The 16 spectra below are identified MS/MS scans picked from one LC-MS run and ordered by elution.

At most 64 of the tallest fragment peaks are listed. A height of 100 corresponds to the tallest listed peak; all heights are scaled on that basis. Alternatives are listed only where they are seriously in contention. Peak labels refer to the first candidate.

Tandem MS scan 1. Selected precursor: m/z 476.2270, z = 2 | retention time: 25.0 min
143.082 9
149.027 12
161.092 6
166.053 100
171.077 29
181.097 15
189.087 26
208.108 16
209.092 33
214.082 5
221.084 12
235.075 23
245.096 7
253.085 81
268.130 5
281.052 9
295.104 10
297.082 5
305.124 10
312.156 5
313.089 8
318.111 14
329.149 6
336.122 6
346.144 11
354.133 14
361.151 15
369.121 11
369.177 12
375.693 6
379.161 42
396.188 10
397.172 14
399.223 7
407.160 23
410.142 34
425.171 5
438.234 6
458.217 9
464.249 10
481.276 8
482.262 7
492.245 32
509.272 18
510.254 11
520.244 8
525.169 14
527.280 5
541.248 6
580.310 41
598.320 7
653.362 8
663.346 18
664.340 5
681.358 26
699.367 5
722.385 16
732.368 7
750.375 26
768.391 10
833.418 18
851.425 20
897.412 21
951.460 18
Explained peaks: 166.053 is y1, 253.085 is y2, 354.133 is y3, 425.171 is y4, 527.280 is b5, 598.320 is b6, 699.367 is b7, 189.087 is y2-64, 235.075 is y2-18, 336.122 is y3-18, 407.160 is y4-18, 520.244 is y5-18, 208.108 is b2-18, 209.092 is b2-17, 396.188 is b4-18, 397.172 is b4-17, 509.272 is b5-18, 510.254 is b5-17, 580.310 is b6-18, 681.358 is b7-18, 768.391 is b8-18, 399.223 is int. PSTI
Match: QPSTIATSM[+15.9949]
Confidence: high, 99%
From protein: Eukaryotic translation initiation factor 6 (EIF6, P56537)

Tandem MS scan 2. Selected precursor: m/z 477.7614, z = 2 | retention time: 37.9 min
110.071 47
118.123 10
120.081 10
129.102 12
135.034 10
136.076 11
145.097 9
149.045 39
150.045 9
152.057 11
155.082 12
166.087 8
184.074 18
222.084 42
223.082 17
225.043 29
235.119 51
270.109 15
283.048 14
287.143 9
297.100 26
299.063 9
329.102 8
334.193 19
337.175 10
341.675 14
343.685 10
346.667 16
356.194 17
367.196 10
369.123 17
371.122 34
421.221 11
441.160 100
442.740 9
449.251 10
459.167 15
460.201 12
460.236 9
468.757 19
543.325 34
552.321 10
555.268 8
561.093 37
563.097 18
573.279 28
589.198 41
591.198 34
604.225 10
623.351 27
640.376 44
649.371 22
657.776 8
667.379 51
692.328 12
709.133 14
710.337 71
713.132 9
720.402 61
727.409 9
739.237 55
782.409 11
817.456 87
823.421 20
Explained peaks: 623.351 is y6, 720.402 is y7, 817.456 is y8, 235.119 is b2, 573.279 is b6, 287.143 is b6^2, 710.337 is b7, 823.421 is b8, 555.268 is b6-18, 692.328 is b7-18, 346.667 is b7-18^2, 468.757 is precursor-18^2, 110.071 is immonium H
Match: HPPPGSHLL
Confidence: high, 99%
From protein: Vitamin D3 receptor (VDR, P11473)

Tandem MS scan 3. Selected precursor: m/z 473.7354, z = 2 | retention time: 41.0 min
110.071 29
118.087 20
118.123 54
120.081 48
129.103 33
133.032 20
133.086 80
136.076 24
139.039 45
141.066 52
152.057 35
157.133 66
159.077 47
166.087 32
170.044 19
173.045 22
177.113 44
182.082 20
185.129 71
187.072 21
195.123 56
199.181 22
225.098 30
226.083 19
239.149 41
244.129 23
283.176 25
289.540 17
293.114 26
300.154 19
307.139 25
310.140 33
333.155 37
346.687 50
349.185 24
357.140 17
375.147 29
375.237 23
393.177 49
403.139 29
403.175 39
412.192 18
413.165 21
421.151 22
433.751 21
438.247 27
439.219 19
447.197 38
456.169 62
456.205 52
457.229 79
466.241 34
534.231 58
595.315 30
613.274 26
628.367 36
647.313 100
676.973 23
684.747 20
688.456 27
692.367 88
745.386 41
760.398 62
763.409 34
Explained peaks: 182.082 is y1, 310.140 is y2, 447.197 is y3, 534.231 is y4, 647.313 is y5, 760.398 is y6, 187.072 is b2, 300.154 is b3, 293.114 is y2-17, 159.077 is a2, 466.241 is int. ISHQ, 110.071 is immonium H, 136.076 is immonium Y
Match: GEIISHQY
Confidence: high, 99%
From protein: EF-hand calcium-binding domain-containing protein 7 (EFCAB7, A8K855)

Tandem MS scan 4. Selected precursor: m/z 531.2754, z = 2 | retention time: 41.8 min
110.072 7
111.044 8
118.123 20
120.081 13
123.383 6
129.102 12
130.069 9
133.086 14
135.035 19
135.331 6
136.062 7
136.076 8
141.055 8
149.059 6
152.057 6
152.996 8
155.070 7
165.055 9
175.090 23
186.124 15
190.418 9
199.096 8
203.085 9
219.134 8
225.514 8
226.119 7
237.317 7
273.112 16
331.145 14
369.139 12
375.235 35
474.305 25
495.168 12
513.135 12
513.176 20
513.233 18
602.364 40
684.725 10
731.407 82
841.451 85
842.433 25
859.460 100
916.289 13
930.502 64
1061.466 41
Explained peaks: 219.134 is y2, 375.235 is y3, 474.305 is y4, 602.364 is y5, 731.407 is y6, 859.460 is y7, 930.502 is y8, 203.085 is b2, 331.145 is b3, 841.451 is y7-18, 842.433 is y7-17, 175.090 is a2
Match: MAQEQVRSL
Confidence: high, 99%
From protein: PHD finger protein 3 (PHF3, Q92576)

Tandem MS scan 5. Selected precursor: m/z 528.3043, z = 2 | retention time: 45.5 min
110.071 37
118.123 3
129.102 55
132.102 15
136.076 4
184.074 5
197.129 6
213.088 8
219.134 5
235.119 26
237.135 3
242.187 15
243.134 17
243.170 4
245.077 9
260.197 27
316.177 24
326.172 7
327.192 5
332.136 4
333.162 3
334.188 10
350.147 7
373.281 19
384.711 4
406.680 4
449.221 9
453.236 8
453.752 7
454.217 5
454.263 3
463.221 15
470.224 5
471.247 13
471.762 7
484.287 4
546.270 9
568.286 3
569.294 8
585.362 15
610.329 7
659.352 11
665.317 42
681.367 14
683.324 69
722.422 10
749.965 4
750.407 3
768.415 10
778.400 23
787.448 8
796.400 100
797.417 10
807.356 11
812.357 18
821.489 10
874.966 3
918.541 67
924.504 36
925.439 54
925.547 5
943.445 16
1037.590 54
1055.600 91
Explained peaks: 132.102 is y1, 260.197 is y2, 373.281 is y3, 585.362 is y5, 722.422 is y6, 821.489 is y7, 918.541 is y8, 235.119 is b2, 334.188 is b3, 471.247 is b4, 683.324 is b6, 924.504 is b8, 242.187 is y2-18, 243.170 is y2-17, 316.177 is b3-18, 453.236 is b4-18, 665.317 is b6-18, 333.162 is b6-18^2, 778.400 is b7-18, 453.752 is b8-18^2, 1055.600 is precursor, 197.129 is int. PV, 213.088 is int. PD, 237.135 is int. VH, 326.172 is int. PDI, 350.147 is int. HPD, 454.263 is int. PDIK, 546.270 is int. PVHPD, 659.352 is int. PVHPDI, 110.071 is immonium H
Match: HPVHPDIKL
Confidence: high, 99%
From protein: E3 SUMO-protein ligase PIAS1 (PIAS1, O75925)
Likely co-fragmented peptide: LPRNEADEL/2 at m/z 528.77, with 610.329 is b5, 681.367 is b6, 796.400 is b7, 925.439 is b8, 943.445 is y8

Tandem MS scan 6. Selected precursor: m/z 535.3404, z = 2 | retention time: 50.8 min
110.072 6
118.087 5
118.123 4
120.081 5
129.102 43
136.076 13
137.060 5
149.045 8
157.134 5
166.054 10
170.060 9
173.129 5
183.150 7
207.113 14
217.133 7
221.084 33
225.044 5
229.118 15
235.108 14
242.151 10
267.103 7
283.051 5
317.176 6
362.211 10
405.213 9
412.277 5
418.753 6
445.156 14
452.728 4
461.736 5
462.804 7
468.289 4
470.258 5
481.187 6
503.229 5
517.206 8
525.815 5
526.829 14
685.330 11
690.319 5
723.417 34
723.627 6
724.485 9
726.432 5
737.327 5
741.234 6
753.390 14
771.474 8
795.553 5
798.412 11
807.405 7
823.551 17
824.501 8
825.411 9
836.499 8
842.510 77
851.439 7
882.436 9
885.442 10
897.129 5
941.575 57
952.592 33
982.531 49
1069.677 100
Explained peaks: 118.087 is y1, 771.474 is y7, 842.510 is y8, 941.575 is y9, 724.485 is b7, 823.551 is b8, 412.277 is b8^2, 952.592 is b9, 229.118 is y2-18, 824.501 is y8-18, 468.289 is b9-17^2, 795.553 is a8, 526.829 is precursor-17^2, 1069.677 is precursor
Match: KVAGRVIVEV
Confidence: high, 99%
From protein: Thioredoxin-interacting protein (TXNIP, Q9H3M7)

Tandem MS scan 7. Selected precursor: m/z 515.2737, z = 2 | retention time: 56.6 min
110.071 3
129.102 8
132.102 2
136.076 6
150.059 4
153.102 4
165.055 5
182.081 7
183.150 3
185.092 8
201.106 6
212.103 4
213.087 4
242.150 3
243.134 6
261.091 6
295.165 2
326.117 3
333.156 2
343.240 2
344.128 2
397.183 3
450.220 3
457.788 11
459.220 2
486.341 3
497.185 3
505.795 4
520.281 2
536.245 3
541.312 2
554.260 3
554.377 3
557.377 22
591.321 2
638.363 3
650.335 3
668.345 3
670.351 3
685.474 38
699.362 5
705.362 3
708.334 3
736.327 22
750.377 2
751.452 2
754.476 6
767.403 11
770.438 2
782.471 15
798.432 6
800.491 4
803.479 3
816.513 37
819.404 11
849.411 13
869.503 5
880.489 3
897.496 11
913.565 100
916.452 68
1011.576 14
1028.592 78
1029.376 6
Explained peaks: 150.059 is y1, 520.281 is y4, 591.321 is y5, 705.362 is y6, 819.404 is y7, 916.452 is y8, 638.363 is b6, 751.452 is b7, 880.489 is b8, 261.091 is y2-18, 450.220 is y8-17^2, 183.150 is a2
Match: LPNNAKLEM
Confidence: high, 99%
From protein: Tether containing UBX domain for GLUT4 (ASPSCR1, Q9BZE9)
Likely co-fragmented peptide: DPMKARVVL/2 at m/z 514.80, with 132.102 is y1, 213.087 is b2, 344.128 is b3, 486.341 is y4, 557.377 is y5, 685.474 is y6, 699.362 is b6, 798.432 is b7, 816.513 is y7, 897.496 is b8, 913.565 is y8

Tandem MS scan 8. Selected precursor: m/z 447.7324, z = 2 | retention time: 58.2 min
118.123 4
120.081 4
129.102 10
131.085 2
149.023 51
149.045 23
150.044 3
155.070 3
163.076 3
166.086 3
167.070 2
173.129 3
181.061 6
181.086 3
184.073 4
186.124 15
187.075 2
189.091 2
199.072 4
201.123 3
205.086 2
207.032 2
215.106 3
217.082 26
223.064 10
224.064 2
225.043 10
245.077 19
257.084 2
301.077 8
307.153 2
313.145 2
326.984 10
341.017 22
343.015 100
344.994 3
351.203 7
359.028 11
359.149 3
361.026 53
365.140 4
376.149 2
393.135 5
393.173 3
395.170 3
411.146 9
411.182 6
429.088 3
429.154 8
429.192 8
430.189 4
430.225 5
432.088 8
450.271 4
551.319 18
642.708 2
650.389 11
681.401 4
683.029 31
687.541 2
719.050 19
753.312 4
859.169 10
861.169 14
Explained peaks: 166.086 is y1, 351.203 is y3, 450.271 is y4, 551.319 is y5, 650.389 is y6, 245.077 is b2, 217.082 is a2, 120.081 is immonium F
Match: DEVTVGKF
Confidence: fairly high, 90%

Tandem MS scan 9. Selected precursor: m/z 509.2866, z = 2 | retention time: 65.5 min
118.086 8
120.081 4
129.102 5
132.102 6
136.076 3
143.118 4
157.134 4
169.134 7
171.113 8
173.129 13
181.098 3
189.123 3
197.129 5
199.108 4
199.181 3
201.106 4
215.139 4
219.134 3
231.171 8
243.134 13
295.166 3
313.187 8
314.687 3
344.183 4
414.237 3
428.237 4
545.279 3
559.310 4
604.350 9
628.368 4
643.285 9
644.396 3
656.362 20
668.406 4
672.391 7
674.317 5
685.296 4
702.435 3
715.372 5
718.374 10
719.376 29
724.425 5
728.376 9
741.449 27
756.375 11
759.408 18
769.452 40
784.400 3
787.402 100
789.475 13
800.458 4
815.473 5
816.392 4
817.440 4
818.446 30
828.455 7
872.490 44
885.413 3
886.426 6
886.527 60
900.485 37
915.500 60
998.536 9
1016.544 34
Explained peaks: 118.086 is y1, 231.171 is y2, 702.435 is y6, 789.475 is y7, 886.527 is y8, 545.279 is b5, 674.317 is b6, 787.402 is b7, 900.485 is b8, 201.106 is a2, 759.408 is a7, 872.490 is a8, 313.187 is int. PSK, 344.183 is int. TEL, 414.237 is int. PSKT, 656.362 is int. PSKTEL
Match: MPSKTELIV
Confidence: high, 99%
From protein: Chromodomain-helicase-DNA-binding protein 4 (CHD4, Q14839)

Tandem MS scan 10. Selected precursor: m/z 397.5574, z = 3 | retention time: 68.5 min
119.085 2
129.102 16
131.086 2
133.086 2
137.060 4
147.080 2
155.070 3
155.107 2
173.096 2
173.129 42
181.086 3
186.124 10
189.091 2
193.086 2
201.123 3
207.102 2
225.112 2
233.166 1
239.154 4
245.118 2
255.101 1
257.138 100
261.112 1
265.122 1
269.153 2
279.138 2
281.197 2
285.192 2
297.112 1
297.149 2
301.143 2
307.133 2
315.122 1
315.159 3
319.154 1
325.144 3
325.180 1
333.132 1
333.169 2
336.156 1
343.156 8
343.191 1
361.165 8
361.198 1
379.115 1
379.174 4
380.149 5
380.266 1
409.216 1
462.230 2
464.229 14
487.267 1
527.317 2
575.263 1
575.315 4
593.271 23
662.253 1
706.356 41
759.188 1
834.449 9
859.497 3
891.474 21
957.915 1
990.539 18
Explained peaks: 464.229 is y4, 593.271 is y5, 706.356 is y6, 834.449 is y7, 891.474 is y8, 990.539 is y9, 201.123 is b2, 575.263 is y5-18, 409.216 is y7-17^2, 173.129 is a2, 186.124 is int. GK, 285.192 is int. VGK
Match: SLVGKLEGTRM
Confidence: high, 99%
From protein: U5 small nuclear ribonucleoprotein 200 kDa helicase (SNRNP200, O75643)

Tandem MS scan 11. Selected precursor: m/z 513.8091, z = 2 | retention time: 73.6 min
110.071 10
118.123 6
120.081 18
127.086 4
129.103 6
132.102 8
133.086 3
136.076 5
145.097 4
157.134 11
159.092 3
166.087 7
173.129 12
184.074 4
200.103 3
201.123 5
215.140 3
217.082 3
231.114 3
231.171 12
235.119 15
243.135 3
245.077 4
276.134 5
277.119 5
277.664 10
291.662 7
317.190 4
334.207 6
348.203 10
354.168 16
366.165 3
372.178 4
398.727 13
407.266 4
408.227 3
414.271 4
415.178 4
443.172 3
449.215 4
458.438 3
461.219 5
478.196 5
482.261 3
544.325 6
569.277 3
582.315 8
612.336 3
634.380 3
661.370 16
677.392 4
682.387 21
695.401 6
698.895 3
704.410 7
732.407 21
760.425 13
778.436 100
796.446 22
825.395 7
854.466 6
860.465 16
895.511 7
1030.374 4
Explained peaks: 132.102 is y1, 231.171 is y2, 235.119 is b2, 372.178 is b3, 582.315 is b5, 291.662 is b5^2, 695.401 is b6, 348.203 is b6^2, 796.446 is b7, 398.727 is b7^2, 895.511 is b8, 354.168 is b3-18, 677.392 is b6-18, 778.436 is b7-18, 173.129 is int. TV-28, 201.123 is int. TV, 215.140 is int. IT, 110.071 is immonium H
Match: HPHPLITVL
Confidence: high, 99%
From protein: Focadhesin (FOCAD, Q5VW36)

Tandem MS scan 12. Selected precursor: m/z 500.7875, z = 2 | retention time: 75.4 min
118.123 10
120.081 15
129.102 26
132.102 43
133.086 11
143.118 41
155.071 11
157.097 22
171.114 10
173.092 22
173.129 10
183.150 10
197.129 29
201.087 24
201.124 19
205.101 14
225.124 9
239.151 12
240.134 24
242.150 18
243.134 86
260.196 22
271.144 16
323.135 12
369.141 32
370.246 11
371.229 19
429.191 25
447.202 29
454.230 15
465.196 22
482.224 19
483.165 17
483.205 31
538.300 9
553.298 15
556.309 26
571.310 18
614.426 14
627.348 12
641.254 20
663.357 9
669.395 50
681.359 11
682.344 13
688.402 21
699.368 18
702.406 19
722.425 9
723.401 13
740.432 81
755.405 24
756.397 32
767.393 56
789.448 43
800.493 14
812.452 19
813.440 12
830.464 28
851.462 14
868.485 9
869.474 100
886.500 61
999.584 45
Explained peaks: 132.102 is y1, 702.406 is y6, 830.464 is y7, 171.114 is b2, 556.309 is b5, 669.395 is b6, 740.432 is b7, 869.474 is b8, 243.134 is y2-18, 812.452 is y7-18, 813.440 is y7-17, 538.300 is b5-18, 722.425 is b7-18, 723.401 is b7-17, 851.462 is b8-18, 143.118 is a2, 370.246 is int. LQK, 371.229 is int. KEI
Match: GLQKEIAEL
Confidence: high, 99%
From protein: Fos-related antigen 2 (FOSL2, P15408)

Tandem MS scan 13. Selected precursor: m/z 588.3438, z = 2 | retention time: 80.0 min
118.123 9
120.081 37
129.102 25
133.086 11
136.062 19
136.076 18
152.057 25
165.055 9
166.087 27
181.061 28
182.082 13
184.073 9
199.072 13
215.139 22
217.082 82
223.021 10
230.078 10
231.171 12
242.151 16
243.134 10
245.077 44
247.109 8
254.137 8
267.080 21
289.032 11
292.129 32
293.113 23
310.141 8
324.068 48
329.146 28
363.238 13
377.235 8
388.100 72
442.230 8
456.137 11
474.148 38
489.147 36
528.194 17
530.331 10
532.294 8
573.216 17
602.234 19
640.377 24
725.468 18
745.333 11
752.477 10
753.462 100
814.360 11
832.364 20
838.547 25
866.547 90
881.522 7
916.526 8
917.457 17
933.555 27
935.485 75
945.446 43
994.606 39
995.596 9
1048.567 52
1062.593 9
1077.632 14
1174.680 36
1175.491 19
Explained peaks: 182.082 is y1, 310.141 is y2, 933.555 is y7, 1062.593 is y8, 243.134 is b2, 640.377 is b5, 753.462 is b6, 377.235 is b6^2, 866.547 is b7, 994.606 is b8, 292.129 is y2-18, 293.113 is y2-17, 916.526 is y7-17, 215.139 is a2, 725.468 is a6, 838.547 is a7, 136.076 is immonium Y
Match: IEQRLILQY
Confidence: high, 99%
From protein: DDB1- and CUL4-associated factor 1 (DCAF1, Q9Y4B6)

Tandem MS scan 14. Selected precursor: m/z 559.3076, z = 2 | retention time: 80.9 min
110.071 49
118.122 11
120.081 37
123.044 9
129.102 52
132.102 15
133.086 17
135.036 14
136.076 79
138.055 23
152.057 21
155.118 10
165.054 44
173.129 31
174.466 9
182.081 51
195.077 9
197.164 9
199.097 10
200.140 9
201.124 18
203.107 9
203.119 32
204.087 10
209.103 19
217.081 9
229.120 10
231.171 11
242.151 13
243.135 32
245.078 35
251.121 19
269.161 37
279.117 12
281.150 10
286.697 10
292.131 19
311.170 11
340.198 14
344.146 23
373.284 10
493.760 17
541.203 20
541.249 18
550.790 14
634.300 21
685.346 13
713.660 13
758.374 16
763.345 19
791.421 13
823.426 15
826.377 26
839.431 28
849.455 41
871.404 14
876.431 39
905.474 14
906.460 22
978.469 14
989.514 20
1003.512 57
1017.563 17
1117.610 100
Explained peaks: 132.102 is y1, 269.161 is y2, 340.198 is y3, 634.300 is y5, 763.345 is y6, 876.431 is y7, 989.514 is y8, 849.455 is b7, 493.760 is b8^2, 550.790 is precursor-17^2, 1117.610 is precursor, 110.071 is immonium H, 136.076 is immonium Y
Match: KLLEYMAHI
Confidence: high, 99%
From protein: Bcl-2-like protein 15 (BCL2L15, Q5TBC7)

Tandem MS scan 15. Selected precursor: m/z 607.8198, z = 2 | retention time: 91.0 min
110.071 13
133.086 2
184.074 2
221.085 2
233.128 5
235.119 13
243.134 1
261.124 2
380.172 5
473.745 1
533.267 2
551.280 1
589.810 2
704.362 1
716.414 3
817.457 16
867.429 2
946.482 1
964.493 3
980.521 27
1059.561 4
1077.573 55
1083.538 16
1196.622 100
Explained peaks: 716.414 is y5, 817.457 is y6, 980.521 is y7, 1077.573 is y8, 235.119 is b2, 1083.538 is b8, 243.134 is y2-18, 1059.561 is y8-18, 380.172 is b3-18, 533.267 is b8-18^2, 233.128 is int. PY-28, 261.124 is int. PY, 110.071 is immonium H
Match: HPYTWRIEL
Confidence: high, 99%
From protein: Protein phosphatase methylesterase 1 (PPME1, Q9Y570)

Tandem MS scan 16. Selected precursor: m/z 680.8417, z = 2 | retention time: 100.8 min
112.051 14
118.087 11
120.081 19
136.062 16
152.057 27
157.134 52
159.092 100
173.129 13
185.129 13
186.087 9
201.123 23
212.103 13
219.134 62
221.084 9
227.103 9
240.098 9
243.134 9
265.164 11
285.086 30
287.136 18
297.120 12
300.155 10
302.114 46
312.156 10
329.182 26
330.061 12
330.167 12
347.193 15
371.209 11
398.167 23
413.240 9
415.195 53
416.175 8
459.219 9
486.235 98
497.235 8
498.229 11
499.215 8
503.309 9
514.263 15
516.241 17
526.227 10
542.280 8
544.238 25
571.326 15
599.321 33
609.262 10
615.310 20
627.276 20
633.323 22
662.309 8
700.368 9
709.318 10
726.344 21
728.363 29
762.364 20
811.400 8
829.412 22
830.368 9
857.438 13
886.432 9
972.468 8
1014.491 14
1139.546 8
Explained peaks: 118.087 is y1, 219.134 is y2, 347.193 is y3, 633.323 is y6, 762.364 is y7, 185.129 is b2, 371.209 is b3, 486.235 is b4, 599.321 is b5, 728.363 is b6, 829.412 is b7, 886.432 is b8, 1014.491 is b9, 201.123 is y2-18, 329.182 is y3-18, 330.167 is y3-17, 514.263 is y5-18, 615.310 is y6-18, 857.438 is y8-18, 972.468 is y9-18, 811.400 is b7-18, 157.134 is a2, 571.326 is a5, 700.368 is a6, 186.087 is int. GQ, 243.134 is int. IE, 287.136 is int. TGQ, 302.114 is int. WD, 415.195 is int. LWD, 416.175 is int. ETGQ, 544.238 is int. WDIE, 159.092 is immonium W
Match: ALWDIETGQQTV
Confidence: high, 99%
From protein: Guanine nucleotide-binding protein G(I)/G(S)/G(T) subunit beta-2 (GNB2, P62879)

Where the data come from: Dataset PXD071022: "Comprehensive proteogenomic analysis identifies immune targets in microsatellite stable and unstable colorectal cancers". Derived from Homo sapiens. Sample conditions: material: primary tumor tissue (rectum); clinical group: rectum adenocarcinoma; extract: HLA class I peptides (W6/32 immunoprecipitation). Protease treatment was omitted before the peptides were measured. Spectra from Orbitrap Ascend.